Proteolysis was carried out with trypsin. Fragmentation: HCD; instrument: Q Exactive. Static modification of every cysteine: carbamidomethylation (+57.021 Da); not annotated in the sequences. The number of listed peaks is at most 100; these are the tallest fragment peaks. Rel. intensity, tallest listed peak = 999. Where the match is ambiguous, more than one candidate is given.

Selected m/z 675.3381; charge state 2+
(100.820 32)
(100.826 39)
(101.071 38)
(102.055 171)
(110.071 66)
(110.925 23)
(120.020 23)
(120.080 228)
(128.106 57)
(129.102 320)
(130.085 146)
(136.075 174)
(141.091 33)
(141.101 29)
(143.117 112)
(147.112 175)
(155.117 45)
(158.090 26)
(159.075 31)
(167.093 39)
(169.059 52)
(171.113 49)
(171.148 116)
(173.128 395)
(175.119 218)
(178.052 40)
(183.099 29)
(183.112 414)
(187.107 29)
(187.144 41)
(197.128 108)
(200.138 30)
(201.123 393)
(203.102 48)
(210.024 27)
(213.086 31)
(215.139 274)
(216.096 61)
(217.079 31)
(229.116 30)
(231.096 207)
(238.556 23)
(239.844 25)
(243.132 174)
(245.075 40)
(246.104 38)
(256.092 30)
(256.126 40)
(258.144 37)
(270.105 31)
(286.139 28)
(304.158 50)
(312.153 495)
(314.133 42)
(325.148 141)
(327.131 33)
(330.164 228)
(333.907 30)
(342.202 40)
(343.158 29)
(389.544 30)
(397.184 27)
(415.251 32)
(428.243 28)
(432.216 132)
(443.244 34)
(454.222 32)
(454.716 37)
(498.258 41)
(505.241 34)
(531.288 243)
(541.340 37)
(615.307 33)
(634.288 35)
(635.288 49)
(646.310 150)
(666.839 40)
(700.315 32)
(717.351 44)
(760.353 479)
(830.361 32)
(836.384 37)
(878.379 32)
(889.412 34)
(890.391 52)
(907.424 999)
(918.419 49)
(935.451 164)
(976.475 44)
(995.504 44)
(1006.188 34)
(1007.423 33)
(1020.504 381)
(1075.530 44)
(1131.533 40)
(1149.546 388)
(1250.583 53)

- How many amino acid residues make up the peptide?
  Number of residues: 11.

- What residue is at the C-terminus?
  Residue: arginine (R).

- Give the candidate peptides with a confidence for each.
  #1 VTEIFNDVQER, probability 0.99

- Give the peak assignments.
  101.071 (Imm-Q); 102.055 (Imm-E); 120.080 (Imm-F); 158.090 (y(1)-NH3); 173.128 (a(2)); 175.119 (y(1)); 183.112 (b(2)-H2O); 201.123 (b(2)); 203.102 (int. TE-CO); 213.086 (int. TE-H2O); 215.139 (int. EI-CO); 231.096 (int. TE); 243.132 (int. EI); 304.158 (y(2)); 312.153 (b(3)-H2O); 330.164 (b(3)); 343.158 (int. DVQ); 415.251 (a(4)); 432.216 (y(3)); 443.244 (b(4)); 454.222 (y(7)^2); 531.288 (y(4)); 646.310 (y(5)); 760.353 (y(6)); 889.412 (y(7)-H2O); 890.391 (y(7)-NH3); 907.424 (y(7)); 1020.504 (y(8)); 1131.533 (y(9)-H2O); 1149.546 (y(9)); 1250.583 (y(10))

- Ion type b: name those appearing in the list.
  b2, b3 and b4.